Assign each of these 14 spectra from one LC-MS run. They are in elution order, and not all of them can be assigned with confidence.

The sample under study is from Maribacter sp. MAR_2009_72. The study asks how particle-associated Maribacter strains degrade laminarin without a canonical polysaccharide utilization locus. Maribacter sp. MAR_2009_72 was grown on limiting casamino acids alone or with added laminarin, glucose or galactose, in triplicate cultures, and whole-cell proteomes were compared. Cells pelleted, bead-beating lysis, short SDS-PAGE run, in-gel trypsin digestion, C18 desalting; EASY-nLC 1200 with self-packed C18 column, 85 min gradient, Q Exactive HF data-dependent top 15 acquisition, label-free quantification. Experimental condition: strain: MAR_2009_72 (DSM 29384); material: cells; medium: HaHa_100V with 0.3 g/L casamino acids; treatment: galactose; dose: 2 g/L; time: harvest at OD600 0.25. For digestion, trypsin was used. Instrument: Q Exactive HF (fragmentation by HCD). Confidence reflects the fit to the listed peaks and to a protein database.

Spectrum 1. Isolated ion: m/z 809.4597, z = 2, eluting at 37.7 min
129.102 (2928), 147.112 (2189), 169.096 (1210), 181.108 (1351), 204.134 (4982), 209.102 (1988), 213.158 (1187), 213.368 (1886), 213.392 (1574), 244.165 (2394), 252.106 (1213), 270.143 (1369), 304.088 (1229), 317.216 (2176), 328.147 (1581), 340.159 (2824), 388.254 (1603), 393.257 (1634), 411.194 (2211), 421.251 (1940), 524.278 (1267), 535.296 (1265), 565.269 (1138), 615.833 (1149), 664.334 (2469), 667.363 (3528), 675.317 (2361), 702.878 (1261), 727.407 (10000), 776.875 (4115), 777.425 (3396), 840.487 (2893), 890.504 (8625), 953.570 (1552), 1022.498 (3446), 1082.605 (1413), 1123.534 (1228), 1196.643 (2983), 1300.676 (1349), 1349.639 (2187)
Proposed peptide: VLAHNELLPNQAIGK with an M+1 precursor
Assignment confidence: almost certain
Peak assignments: y1 (147.11) | y2 (204.13) | y3 (317.22) | y4 (388.25) | y7 (727.41) | y8 (840.49) | y9 (953.57) | y10 (1082.61) | y11 (1196.64) | y12²⁺ (667.36) | y13²⁺ (702.88) | b2 (213.16) | b4 (421.25) | b5 (535.30) | b6 (664.33) | b7 (777.43) | b8 (890.50) | b12 (1300.68) | y1-H2O (129.10) | a4 (393.26) | internal AH-CO (181.11) | internal AH (209.10) | internal HN (252.11) | internal PNQ (340.16) | internal PNQA (411.19) | internal PNQAI (524.28)

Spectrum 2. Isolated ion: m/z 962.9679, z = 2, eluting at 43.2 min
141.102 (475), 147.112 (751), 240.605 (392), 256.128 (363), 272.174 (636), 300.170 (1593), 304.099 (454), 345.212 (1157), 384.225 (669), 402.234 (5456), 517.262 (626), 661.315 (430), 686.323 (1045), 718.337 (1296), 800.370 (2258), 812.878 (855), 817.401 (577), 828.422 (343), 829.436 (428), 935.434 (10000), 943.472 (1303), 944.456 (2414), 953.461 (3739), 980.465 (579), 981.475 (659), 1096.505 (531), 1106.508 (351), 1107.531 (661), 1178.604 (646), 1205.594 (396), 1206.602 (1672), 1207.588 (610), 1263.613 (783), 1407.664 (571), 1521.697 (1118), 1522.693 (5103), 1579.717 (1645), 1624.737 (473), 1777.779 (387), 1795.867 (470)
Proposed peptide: LWVGTRDDYVGGSDGPTK with an M+2 precursor
Assignment confidence: almost certain
Peak assignments: y1 (147.11) | y3 (345.21) | y4 (402.23) | y5 (517.26) | y7 (661.32) | y8 (718.34) | y9 (817.40) | y10 (980.47) | b2 (300.17) | b8 (943.47) | b9 (1106.51) | b10 (1205.59) | b14 (1521.70) | y4-H2O (384.23) | y9-NH3 (800.37) | a2 (272.17) | precursor-NH3²⁺ (953.46) | internal GPT (256.13) | y10 isotope (981.48) | b10 isotope (1206.60) | b14 isotope (1522.69)

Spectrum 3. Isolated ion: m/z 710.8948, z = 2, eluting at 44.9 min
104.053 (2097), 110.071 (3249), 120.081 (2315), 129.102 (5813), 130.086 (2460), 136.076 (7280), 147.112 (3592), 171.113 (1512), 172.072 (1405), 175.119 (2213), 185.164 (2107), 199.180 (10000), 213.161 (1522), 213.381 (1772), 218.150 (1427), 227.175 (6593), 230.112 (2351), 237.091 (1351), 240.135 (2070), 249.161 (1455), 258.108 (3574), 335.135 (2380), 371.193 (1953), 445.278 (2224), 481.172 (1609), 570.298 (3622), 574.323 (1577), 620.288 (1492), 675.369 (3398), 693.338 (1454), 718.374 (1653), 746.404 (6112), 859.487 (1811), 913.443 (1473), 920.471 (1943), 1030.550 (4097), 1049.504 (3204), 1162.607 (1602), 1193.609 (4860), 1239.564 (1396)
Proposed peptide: ILYGNLATEGAVAK with an M+1 precursor
Assignment confidence: almost certain
Peak assignments: y1 (147.11) | y2 (218.15) | y5 (445.28) | y6 (574.32) | y7 (675.37) | y8 (746.40) | y9 (859.49) | y11 (1030.55) | y12 (1193.61) | b2 (227.18) | y1-H2O (129.10) | y1-NH3 (130.09) | a2 (199.18) | internal AV (171.11) | internal GN (172.07) | internal EGA (258.11) | internal YGN (335.14) | Y immonium (136.08)

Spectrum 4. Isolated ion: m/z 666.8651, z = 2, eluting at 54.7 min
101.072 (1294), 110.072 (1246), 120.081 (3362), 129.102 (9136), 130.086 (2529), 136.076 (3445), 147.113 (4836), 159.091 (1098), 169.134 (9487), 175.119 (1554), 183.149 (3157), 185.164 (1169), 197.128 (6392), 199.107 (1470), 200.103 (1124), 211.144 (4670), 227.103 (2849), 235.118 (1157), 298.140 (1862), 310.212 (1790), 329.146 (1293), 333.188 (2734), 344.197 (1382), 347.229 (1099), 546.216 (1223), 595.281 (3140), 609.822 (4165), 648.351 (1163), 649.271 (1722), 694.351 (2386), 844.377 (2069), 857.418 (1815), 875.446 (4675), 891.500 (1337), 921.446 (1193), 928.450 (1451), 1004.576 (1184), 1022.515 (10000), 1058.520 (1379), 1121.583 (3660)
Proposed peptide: IPVFGENIDTVK with an M+1 precursor
Assignment confidence: almost certain
Peak assignments: y1 (147.11) | y3 (347.23) | y8 (875.45) | y9 (1022.52) | y10 (1121.58) | y11²⁺ (609.82) | b2 (211.14) | b3 (310.21) | y1-H2O (129.10) | y1-NH3 (130.09) | a2 (183.15) | internal PVF (344.20) | F immonium (120.08)

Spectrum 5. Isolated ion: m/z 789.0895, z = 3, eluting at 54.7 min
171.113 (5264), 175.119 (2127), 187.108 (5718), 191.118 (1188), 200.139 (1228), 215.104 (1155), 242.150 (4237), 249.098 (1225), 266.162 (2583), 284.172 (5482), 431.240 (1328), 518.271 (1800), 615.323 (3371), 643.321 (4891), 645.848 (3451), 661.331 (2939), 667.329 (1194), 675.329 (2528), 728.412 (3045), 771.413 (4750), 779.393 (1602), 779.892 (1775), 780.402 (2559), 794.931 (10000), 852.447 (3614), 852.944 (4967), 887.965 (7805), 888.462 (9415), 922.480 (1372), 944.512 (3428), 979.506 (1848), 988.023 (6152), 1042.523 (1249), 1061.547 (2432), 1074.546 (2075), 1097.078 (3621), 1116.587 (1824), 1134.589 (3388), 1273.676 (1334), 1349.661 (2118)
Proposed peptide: AVAFSIADGQLPSNTGAGYVIRR with an M+2 precursor
Assignment confidence: highly likely
Peak assignments: y1 (175.12) | y12²⁺ (645.85) | y15²⁺ (794.93) | y16²⁺ (852.45) | y17²⁺ (887.97) | y18²⁺ (944.51) | y19²⁺ (988.02) | y20²⁺ (1061.55) | y21²⁺ (1097.08) | b2 (171.11) | b3 (242.15) | y12-NH3 (1273.68) | y19-NH3²⁺ (979.51) | y16²⁺ isotope (852.94) | y17²⁺ isotope (888.46)

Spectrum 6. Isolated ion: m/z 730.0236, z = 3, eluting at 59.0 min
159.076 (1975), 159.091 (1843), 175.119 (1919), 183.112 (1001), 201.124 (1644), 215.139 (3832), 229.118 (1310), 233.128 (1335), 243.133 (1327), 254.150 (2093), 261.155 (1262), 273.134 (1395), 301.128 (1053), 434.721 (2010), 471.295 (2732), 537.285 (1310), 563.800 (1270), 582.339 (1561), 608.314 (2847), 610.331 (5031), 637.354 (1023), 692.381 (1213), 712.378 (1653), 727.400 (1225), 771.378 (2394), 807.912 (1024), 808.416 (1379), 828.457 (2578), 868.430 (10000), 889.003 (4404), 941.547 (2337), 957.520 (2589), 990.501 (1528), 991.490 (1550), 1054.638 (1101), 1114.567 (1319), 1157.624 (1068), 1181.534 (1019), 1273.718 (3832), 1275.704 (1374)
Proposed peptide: GTLSTESTVLDNTPYAFNTR with an M+1 precursor
Assignment confidence: highly likely
Peak assignments: y1 (175.12) | y5 (608.31) | y6 (771.38) | y7 (868.43) | y7²⁺ (434.72) | b2 (159.08) | y10-NH3 (1181.53) | b3-H2O (254.15)

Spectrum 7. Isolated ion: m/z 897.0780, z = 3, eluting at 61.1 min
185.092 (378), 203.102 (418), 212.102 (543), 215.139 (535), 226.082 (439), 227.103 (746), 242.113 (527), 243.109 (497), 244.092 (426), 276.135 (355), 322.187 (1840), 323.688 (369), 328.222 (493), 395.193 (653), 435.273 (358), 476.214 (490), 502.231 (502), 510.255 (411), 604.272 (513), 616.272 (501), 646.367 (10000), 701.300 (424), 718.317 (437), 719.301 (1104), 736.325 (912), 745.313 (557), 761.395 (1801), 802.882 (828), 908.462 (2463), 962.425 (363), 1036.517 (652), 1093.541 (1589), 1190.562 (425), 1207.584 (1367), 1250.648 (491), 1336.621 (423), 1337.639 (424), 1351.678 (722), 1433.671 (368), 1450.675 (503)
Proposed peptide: TTGYAQNPEFQNENGQFDPNIFR with an M+2 precursor
Assignment confidence: almost certain
Peak assignments: y2 (322.19) | y3 (435.27) | y5 (646.37) | y5²⁺ (323.69) | y6 (761.40) | y7 (908.46) | y8 (1036.52) | y9 (1093.54) | y10 (1207.58) | y11 (1336.62) | y12 (1450.68) | b2 (203.10) | b7 (736.33) | b9 (962.43) | y8-NH3²⁺ (510.26) | y10-NH3 (1190.56) | b2-H2O (185.09) | b3-H2O (242.11) | b5-H2O (476.21) | b6-H2O (604.27) | b7-H2O (718.32) | b7-NH3 (719.30) | internal NP (212.10) | internal NE-H2O (226.08) | internal PE (227.10) | internal QN (243.11) | internal NE (244.09) | internal FQ (276.14) | internal PEFQ (502.23) | internal PEFQN (616.27) | internal PEFQNE (745.31)

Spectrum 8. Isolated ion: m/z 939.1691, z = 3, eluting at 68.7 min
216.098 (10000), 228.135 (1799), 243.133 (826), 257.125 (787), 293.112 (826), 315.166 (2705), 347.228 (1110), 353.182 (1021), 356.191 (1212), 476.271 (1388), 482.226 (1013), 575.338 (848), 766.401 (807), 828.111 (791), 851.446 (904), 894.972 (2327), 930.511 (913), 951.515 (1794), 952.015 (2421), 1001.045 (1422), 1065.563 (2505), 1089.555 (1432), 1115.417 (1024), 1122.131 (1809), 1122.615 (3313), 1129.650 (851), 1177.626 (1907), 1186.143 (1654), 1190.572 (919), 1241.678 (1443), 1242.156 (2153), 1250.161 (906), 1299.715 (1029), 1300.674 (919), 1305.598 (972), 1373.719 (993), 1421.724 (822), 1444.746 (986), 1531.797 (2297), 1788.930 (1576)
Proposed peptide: SQVQQLEVISGLSADEAKNQLVESLK with an M+2 precursor
Assignment confidence: almost certain
Peak assignments: y3 (347.23) | y4 (476.27) | y5 (575.34) | y8 (930.51) | y10 (1129.65) | y12 (1373.72) | y13 (1444.75) | y14 (1531.80) | y14²⁺ (766.40) | y16²⁺ (851.45) | y17 (1788.93) | y17²⁺ (894.97) | y18²⁺ (951.52) | y19²⁺ (1001.05) | y20²⁺ (1065.56) | y21²⁺ (1122.13) | y22²⁺ (1186.14) | y23²⁺ (1250.16) | y24²⁺ (1299.72) | b2 (216.10) | b3 (315.17) | y11-NH3 (1241.68) | y22-NH3²⁺ (1177.63) | internal QV (228.14) | internal LE (243.13) | internal QQ (257.13) | internal QVQ (356.19) | y18²⁺ isotope (952.02)

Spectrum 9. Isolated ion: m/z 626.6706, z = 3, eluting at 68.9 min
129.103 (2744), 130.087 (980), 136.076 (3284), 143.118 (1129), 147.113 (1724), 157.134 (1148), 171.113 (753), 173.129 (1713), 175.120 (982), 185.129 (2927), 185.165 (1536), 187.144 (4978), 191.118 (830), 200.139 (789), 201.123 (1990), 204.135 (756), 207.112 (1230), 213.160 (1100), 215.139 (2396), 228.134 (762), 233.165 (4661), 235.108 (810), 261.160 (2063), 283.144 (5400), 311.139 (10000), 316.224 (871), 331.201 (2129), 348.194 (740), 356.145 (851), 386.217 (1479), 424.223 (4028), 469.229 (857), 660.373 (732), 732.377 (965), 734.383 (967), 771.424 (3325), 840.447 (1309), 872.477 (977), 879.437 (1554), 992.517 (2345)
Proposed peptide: TIVSGIAESFTPEEIVGK with an M+1 precursor
Assignment confidence: highly likely
Peak assignments: y1 (147.11) | y2 (204.14) | y7²⁺ (386.22) | y8 (872.48) | b2 (215.14) | b8 (771.42) | y1-H2O (129.10) | y1-NH3 (130.09) | b9-H2O (840.45) | a2 (187.14) | internal PEE (356.15) | internal PEEI (469.23)

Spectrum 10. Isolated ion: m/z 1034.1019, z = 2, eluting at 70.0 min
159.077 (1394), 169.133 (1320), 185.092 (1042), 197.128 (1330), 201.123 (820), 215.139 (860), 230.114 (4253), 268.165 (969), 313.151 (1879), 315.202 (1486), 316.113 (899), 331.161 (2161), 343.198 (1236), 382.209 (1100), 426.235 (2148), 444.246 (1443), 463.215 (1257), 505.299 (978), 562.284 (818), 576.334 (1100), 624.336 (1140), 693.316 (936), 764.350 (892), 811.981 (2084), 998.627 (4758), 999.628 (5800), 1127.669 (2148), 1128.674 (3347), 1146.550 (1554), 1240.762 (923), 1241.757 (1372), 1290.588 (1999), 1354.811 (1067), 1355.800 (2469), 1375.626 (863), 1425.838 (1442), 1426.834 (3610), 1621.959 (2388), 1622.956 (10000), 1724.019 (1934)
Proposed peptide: TGAITPVANLEPVLLAGTTVK with an M+2 precursor
Assignment confidence: highly likely
Not ruled out: TGAITPVAN[+0.9840]LEPVLLAGTTVK with an M+1 precursor [less likely]
Deamidation and a 13C precursor both add about 1 Da.
Peak assignments for the leading candidate: y5 (505.30) | y6 (576.33) | y10 (998.63) | y11 (1127.67) | y12 (1240.76) | y14 (1425.84) | y16 (1621.96) | b2 (159.08) | b3 (230.11) | b4 (343.20) | b5 (444.25) | b5-H2O (426.24) | a4 (315.20) | internal PVA (268.17) | internal AGTT (331.16) | internal PVAN (382.21) | internal PVANLE (624.34) | y10 isotope (999.63) | y11 isotope (1128.67) | y12 isotope (1241.76) | y14 isotope (1426.83) | y16 isotope (1622.96)

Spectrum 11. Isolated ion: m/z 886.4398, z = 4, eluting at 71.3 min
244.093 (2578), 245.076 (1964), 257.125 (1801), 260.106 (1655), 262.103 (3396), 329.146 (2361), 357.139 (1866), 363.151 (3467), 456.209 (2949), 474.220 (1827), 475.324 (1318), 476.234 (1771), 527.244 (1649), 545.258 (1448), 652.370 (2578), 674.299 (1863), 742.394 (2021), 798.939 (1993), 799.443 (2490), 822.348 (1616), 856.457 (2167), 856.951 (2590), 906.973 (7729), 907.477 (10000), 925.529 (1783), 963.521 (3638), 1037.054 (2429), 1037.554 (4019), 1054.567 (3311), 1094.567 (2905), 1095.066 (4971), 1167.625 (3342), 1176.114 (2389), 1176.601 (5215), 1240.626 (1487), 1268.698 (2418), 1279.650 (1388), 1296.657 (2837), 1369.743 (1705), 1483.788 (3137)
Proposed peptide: AESSVAEM[+15.9949]QQQFDFITDINTTIENAHQSIKK with an M+3 precursor
Assignment confidence: more likely than not
Not ruled out: AESSVAEM[+15.9949]QQ[+0.9840]QFDFITDINTTIENAHQSIKK with an M+2 precursor [less likely]; AESSVAEM[+15.9949]QQQ[+0.9840]FDFITDINTTIENAHQSIKK with an M+2 precursor [less likely]
Deamidation and a 13C precursor both add about 1 Da.
Peak assignments for the leading candidate: y4 (475.32) | y8 (925.53) | y9 (1054.57) | y11 (1268.70) | y12 (1369.74) | y13 (1483.79) | y13²⁺ (742.39) | y14²⁺ (798.94) | y15²⁺ (856.46) | y16²⁺ (906.97) | y17²⁺ (963.52) | y18²⁺ (1037.05) | y19²⁺ (1094.57) | b5 (474.22) | b6 (545.26) | b7 (674.30) | b4-H2O (357.14) | b5-H2O (456.21) | b6-H2O (527.24) | internal EN (244.09) | internal QQ (257.13) | y14²⁺ isotope (799.44) | y16²⁺ isotope (907.48) | y18²⁺ isotope (1037.55) | y19²⁺ isotope (1095.07)

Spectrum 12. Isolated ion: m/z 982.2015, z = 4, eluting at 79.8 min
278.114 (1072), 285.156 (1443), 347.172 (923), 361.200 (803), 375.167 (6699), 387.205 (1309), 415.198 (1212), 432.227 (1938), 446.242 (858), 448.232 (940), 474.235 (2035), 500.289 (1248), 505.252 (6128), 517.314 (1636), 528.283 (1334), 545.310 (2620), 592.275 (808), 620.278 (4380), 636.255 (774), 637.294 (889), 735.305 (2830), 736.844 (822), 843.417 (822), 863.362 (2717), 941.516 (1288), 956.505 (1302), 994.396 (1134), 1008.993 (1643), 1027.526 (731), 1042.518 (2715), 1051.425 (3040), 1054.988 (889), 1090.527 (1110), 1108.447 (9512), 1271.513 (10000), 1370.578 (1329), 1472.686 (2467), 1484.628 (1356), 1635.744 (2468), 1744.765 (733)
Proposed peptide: FIGNLPVAQFYHIATDNDYPYNVYGGMQDN[+0.9840]GSWR with an M+2 precursor
Assignment confidence: highly likely
Peak assignments: y2 (361.20) | y3 (448.23) | y4 (505.25) | y5 (620.28) | y6 (735.31) | y7 (863.36) | y8 (994.40) | y9 (1051.43) | y10 (1108.45) | y11 (1271.51) | y11²⁺ (636.26) | y12 (1370.58) | y13 (1484.63) | b4 (432.23) | b5 (545.31) | b18²⁺ (1008.99) | b19²⁺ (1090.53) | b4-NH3 (415.20) | b5-NH3 (528.28) | a5 (517.31) | internal YN (278.11) | internal IGN (285.16) | internal AQF (347.17) | internal PYN (375.17) | internal VAQF (446.24) | internal PYNV (474.24) | internal PYNVY (637.29)

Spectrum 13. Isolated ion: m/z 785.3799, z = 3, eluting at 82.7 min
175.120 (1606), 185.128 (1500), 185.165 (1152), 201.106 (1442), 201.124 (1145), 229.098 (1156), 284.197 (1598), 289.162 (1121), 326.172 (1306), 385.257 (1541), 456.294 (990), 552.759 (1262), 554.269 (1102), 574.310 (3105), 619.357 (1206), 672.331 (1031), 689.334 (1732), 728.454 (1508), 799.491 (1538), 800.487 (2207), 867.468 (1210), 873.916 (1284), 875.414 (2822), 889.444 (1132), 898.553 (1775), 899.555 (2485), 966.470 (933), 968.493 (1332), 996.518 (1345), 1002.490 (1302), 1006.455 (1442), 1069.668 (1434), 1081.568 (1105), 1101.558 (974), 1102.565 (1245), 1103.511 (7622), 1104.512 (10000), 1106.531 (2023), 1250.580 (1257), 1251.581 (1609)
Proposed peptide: IAEFGIDAANVFPMWDWVGGR with an M+3 precursor
Assignment confidence: almost certain
Peak assignments: y1 (175.12) | y3 (289.16) | y5 (574.31) | y6 (689.33) | y7 (875.41) | y8 (1006.46) | y9 (1103.51) | y10 (1250.58) | b2 (185.13) | b10 (1002.49) | b11 (1101.56) | b11 isotope (1102.57) | y9 isotope (1104.51) | y10 isotope (1251.58)

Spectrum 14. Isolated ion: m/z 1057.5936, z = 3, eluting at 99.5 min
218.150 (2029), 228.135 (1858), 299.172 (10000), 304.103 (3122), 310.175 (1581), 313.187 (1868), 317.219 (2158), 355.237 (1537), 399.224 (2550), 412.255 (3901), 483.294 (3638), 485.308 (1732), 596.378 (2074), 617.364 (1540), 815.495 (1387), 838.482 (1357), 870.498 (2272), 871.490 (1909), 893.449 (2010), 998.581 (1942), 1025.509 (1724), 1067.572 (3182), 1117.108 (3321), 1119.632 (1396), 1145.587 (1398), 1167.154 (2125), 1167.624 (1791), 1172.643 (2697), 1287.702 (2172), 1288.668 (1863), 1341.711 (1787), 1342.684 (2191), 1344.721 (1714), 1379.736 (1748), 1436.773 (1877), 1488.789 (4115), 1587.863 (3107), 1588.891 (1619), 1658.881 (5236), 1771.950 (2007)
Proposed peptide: AVQIALNQVVGAYAIAVFDVEKPDEIVVAK with an M+1 precursor
Assignment confidence: almost certain
Peak assignments: y2 (218.15) | y3 (317.22) | y8 (870.50) | y9 (998.58) | y12 (1341.71) | y13 (1488.79) | y14 (1587.86) | y15 (1658.88) | y16 (1771.95) | y20²⁺ (1067.57) | y21²⁺ (1117.11) | y24²⁺ (1287.70) | y26²⁺ (1379.74) | b3 (299.17) | b4 (412.26) | b5 (483.29) | b6 (596.38) | b8 (838.48) | internal VQ (228.14) | internal QIA (313.19) | internal AIAV (355.24)